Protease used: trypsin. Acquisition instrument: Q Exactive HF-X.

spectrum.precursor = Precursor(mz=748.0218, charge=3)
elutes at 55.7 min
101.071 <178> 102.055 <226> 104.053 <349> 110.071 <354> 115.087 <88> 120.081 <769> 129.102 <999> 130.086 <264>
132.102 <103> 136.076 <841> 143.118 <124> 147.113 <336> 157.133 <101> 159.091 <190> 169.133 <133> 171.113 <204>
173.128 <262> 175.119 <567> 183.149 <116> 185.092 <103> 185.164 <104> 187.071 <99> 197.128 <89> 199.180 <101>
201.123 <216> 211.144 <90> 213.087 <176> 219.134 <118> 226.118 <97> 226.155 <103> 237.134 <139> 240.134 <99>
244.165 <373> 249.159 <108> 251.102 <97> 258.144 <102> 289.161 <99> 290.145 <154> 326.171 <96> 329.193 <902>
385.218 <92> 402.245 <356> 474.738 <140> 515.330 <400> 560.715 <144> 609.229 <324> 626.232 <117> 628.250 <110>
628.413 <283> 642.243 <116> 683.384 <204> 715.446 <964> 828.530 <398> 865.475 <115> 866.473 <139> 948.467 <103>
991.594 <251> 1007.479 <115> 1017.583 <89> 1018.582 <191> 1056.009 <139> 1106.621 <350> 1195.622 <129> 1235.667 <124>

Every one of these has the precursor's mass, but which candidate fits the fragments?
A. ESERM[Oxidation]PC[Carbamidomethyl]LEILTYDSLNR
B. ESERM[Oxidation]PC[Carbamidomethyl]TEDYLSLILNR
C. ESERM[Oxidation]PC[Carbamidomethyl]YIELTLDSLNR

Option B. Ion types: b and y; matched: 3 for A, 11 for B and 3 for C.

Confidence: good
Lower-ranked matches: ESERMP[Oxidation]C[Carbamidomethyl]TEDYLSLILNR (speculative)
Fragment matches for the first candidate: 175.119 y_1 +R | 289.161 y_2 +N | 402.245 y_3 +L | 515.330 y_4 +I | 628.413 y_5 +L | 715.446 y_6 +S | 828.530 y_7 +L | 991.594 y_8 +Y | 1106.621 y_9 +D | 1235.667 y_10 +E | 626.232 b_10^2 | 385.218 y_3-NH3 | 102.055 a_1 | 104.053 immonium M | 136.076 immonium Y